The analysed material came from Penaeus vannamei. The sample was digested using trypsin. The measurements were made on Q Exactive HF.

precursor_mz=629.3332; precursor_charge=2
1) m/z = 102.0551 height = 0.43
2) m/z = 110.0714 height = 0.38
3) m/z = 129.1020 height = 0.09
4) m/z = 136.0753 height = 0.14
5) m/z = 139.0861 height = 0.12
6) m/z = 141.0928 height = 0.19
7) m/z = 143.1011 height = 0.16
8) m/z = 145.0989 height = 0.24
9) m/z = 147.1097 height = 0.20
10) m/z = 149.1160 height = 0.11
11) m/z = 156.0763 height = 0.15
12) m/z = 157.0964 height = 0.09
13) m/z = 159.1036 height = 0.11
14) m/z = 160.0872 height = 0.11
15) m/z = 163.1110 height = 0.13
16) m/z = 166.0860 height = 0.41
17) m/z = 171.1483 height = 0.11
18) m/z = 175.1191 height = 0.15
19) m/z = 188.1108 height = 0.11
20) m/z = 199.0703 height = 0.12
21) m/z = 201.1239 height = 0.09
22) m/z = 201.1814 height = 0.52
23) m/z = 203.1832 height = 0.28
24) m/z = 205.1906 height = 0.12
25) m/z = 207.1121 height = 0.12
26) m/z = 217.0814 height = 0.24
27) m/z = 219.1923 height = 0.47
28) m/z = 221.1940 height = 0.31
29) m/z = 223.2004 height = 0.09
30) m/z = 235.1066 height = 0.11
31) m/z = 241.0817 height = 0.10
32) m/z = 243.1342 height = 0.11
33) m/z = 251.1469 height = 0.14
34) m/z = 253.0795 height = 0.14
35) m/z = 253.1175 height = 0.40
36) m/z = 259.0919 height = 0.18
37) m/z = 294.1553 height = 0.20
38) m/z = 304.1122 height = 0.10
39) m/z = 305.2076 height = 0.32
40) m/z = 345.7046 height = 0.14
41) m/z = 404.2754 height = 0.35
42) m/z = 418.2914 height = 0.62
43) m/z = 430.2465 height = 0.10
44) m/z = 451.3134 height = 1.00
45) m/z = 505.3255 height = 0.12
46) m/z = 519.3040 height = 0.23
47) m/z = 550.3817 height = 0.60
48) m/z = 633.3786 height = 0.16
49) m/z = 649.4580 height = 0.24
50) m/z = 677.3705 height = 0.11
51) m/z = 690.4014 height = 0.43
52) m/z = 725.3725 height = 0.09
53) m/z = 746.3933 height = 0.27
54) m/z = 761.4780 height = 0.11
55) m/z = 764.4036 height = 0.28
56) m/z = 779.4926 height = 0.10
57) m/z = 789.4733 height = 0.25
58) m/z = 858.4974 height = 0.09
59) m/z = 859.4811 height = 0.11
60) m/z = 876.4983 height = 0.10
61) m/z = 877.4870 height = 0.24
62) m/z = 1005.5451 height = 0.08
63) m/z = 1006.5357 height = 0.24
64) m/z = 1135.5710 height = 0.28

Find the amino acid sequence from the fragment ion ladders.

The precursor's neutral mass is 1256.652 Da, given m/z 629.3332 and charge 2+.

The b-ion series, read from the N-terminus, with a start of 1.007 (one proton):
b1 418.2914: +417.2841 = L/I with the terminal +304.21
b2 505.3255: +87.0341 = S
b3 633.3786: +128.0531 = Q
b4 690.4014: +57.0228 = G
b5 789.4733: +99.0719 = V
b6 876.4983: +87.0250 = S
b7 1005.5451: +129.0468 = E
Mass difference, last b ion to MH+ minus H2O: 234.10 = perhaps A + Y, or F + S, or H + P (order unknown)

These steps get as far as [iTRAQ8plex]-LSQGVSE[234.10 Da], leaving the gaps open. Mass does not tell L from I, so L stands for either.

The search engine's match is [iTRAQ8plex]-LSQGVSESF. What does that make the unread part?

SF weighs 234.100, for the gap of 234.10.
The whole peptide comes to 1256.656 Da, against 1256.652 measured.

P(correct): 0.99
Peak identities:
b1: 418.2914
E immonium: 102.0551
b4: 690.4014
y1: 166.0860
y2: 253.1175
b5: 789.4733
b3: 633.3786
b2: 505.3255
b6-NH3: 859.4811
y2-H2O: 235.1066
a5: 761.4780
internal SES: 304.1122
b6: 876.4983
b6-H2O: 858.4974
b7: 1005.5451